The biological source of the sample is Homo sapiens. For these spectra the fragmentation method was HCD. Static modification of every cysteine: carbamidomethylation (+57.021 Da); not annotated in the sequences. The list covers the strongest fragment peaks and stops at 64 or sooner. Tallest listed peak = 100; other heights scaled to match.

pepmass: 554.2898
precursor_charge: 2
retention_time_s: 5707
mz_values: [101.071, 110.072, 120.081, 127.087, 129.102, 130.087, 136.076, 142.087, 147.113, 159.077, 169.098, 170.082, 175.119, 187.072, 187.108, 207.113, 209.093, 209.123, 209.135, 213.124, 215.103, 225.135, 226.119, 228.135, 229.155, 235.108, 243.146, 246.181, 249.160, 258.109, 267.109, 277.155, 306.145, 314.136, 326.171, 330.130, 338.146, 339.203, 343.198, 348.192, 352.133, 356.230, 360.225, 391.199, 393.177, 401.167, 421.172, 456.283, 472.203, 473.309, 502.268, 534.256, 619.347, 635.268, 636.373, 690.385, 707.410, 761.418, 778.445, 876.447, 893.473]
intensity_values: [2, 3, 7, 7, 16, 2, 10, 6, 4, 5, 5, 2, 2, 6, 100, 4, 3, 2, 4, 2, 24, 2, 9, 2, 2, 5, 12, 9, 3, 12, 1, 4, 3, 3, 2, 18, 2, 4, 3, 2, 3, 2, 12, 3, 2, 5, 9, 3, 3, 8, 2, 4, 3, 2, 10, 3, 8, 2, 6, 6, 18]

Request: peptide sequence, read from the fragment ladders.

The precursor at m/z 554.2898 with charge 2+ has a neutral mass of 1106.565 Da.

The y-ion series, read from the C-terminus, with a start of 19.018 (water plus a proton):
y2 246.181: +227.163 = possibly K + V
y3 360.225: +114.044 = N
y4 473.309: +113.084 = L/I
y5 636.373: +163.064 = Y
y6 707.410: +71.037 = A
y7 778.445: +71.035 = A
y8 893.473: +115.028 = D
Interval from the last y ion to the full peptide (MH+): 214.10 = possibly D + V

The b series is read from the N-terminus and starts from a proton (1.007):
b2 215.103: +214.096 = possibly D + V
b3 330.130: +115.027 = D
b4 401.167: +71.037 = A
b5 472.203: +71.036 = A
b6 635.268: +163.065 = Y

Partial sequence: [214.096]DAAYLN[227.163]. L is written for L/I.

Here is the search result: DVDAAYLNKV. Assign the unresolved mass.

DV accounts for the 214.096 gap (calc. 214.095).
KV accounts for the 227.163 gap (calc. 227.163).
Calculated mass 1106.561 Da; observed 1106.565 Da.

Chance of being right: 99%
Annotated peaks: 136.076 [imm Y], 159.077 [int. DA-CO], 187.072 [int. DA], 187.108 [a2+], 207.113 [int. AY-CO], 215.103 [b2+], 228.135 [int. LN], 229.155 [y2-NH3+], 235.108 [int. AY], 243.146 [int. NK], 246.181 [y2+], 249.160 [int. YL-CO], 258.109 [int. DAA], 277.155 [int. YL], 306.145 [int. AAY], 330.130 [b3+], 343.198 [y3-NH3+], 348.192 [int. AYL], 356.230 [int. LNK], 360.225 [y3+], 391.199 [int. YLN], 401.167 [b4+], 421.172 [int. DAAY], 456.283 [y4-NH3+], 472.203 [b5+], 473.309 [y4+], 619.347 [y5-NH3+], 635.268 [b6+], 636.373 [y5+], 690.385 [y6-NH3+], 707.410 [y6+], 761.418 [y7-NH3+], 778.445 [y7+], 876.447 [y8-NH3+], 893.473 [y8+]